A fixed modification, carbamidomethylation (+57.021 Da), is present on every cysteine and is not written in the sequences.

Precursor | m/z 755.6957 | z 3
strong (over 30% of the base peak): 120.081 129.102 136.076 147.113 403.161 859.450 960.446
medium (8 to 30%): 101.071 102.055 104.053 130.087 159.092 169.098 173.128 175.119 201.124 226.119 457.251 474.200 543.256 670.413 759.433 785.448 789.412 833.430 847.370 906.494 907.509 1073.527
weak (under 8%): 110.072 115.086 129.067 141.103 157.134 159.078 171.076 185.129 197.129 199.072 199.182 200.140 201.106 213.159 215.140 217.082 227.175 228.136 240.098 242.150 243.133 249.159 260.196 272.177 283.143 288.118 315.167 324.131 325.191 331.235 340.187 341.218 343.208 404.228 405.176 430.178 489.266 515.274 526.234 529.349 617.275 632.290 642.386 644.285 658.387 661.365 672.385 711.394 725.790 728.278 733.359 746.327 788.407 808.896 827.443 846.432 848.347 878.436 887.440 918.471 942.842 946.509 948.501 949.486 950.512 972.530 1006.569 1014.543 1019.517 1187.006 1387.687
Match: GSVYGWPMSNIILTECYFK
Reliability: high, 90%
Alternatives: n/a
Formula: C105H153N23O29S2
Intensity explained: 41%
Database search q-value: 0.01
Precursor neutral mass: 2264.065 Da
Residues whose order the peaks leave open: G1-M8, S9-I11, Y17-F18
Fragment ions: 102.055 is immonium E | 104.053 is immonium M | 120.081 is immonium F | 129.102 is y(1)-H2O+ | 130.087 is y(1)-NH3+ | 136.076 is immonium Y | 147.113 is y(1)+ | 159.092 is immonium W | 226.119 is b(3)-H2O+ | 315.167 is int SNI | 341.218 is int NII | 430.178 is int PMSN | 457.251 is y(3)+ | 543.256 is int PMSNI | 617.275 is y(4)+ | 632.290 is b(6)-H2O+ | 746.327 is y(5)+ | 847.370 is y(6)+ | 960.446 is y(7)+ | 1073.527 is y(8)+ | 1387.687 is y(11)+

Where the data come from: Sampled organism(s): Trypanosoma brucei. Sample details: material: cells; time: bloodstream form. Proteins were cut into peptides with trypsin. MS/MS acquired on Q Exactive. The software merged each recognised isotope cluster into one peak at charge 1.